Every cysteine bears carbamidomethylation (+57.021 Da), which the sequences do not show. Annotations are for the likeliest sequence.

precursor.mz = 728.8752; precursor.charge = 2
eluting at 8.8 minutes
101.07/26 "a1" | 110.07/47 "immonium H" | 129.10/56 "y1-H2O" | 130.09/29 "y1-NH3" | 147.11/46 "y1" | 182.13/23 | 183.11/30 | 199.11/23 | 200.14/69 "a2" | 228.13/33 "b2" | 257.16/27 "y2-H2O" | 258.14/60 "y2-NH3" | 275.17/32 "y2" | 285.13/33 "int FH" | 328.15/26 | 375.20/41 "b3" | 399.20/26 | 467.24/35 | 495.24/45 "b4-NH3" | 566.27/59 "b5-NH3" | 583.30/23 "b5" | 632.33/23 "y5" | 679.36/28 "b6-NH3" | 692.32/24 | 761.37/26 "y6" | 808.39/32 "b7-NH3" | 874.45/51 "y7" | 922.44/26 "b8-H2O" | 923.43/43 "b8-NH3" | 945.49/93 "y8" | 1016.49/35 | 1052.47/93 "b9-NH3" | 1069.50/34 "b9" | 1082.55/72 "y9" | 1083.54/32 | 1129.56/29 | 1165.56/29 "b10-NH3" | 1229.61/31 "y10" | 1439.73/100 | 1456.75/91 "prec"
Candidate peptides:
- QVFHALEDELQK: confident, 99%
PTMs: none
Elemental formula: C65H101N17O21
Bonds covered: 9 of 11
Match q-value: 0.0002
Precursor neutral mass: 1455.736 Da
Order not shown by the fragments: Q1-V2, D8-E9

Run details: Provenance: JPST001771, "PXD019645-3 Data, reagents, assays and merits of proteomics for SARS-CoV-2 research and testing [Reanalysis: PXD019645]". Cell lysates digested, peptides fractionated into many fractions (possibly stable isotope labelled), analysed by LC-MS/MS on an Orbitrap Fusion Lumos; reanalysed with MaxQuant. Sample details: material: cells. Digest: trypsin. Spectra from Orbitrap Fusion Lumos.